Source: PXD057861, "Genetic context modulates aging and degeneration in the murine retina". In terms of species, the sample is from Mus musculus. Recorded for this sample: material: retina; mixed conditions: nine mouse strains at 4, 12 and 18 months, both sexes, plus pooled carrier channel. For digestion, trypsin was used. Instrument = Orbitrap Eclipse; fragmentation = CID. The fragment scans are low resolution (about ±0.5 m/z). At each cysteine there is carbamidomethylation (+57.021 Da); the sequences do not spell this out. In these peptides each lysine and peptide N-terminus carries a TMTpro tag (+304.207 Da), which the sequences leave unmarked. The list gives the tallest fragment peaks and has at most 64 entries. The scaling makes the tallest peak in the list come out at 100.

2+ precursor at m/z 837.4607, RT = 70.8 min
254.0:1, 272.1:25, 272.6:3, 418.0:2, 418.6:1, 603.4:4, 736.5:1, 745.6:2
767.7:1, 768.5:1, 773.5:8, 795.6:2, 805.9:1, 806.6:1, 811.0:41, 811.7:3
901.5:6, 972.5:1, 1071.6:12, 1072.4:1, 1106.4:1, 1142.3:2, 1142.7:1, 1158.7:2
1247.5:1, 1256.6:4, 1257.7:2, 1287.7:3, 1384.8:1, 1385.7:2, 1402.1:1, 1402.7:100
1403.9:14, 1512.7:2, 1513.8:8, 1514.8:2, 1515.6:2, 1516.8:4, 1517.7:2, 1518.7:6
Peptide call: LNAGLQAVSEDPR, probability 0.99
Calculated monoisotopic mass: 1672.9069 Da | Share of listed intensity explained: 59% | Cleavages seen: 4 of 12
Fragment assignments:
y2: 272.1
a5: 745.6
y10 or b8: 1071.6
b9: 1158.7
y12: 1256.6
y12 isotope: 1257.7
b10: 1287.7
b11-NH3: 1385.7
b11: 1402.7
b11 isotope: 1403.9